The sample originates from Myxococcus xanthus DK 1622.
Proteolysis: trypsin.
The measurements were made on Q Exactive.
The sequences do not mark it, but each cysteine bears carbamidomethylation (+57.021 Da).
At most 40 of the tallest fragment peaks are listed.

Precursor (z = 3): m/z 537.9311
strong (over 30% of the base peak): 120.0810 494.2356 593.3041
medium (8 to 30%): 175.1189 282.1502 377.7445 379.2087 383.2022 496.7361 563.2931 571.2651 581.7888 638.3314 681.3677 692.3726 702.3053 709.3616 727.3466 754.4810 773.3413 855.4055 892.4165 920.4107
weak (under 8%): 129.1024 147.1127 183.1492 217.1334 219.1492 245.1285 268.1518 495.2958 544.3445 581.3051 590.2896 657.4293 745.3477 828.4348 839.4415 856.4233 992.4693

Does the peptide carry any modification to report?
No, none.

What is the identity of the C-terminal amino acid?
R, arginine.

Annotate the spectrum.
175.1189: y1 +R, 379.2087: y3 +GF, 494.2356: y4 +D, 593.3041: y5 +V, 692.3726: y6 +V, 839.4415: y7 +F, 571.2651: b5, 702.3053: b6 +M, 773.3413: b7 +A, 920.4107: b8 +F, 745.3477: a7, 892.4165: a8, 120.0810: immonium F

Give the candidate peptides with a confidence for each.
1. MRPADMAFVVDGFR (99%)

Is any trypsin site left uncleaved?
None present.

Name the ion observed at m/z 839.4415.
Peak m/z 839.4415 -> y7: the last 7 residues (FVVDGFR), charge 1+.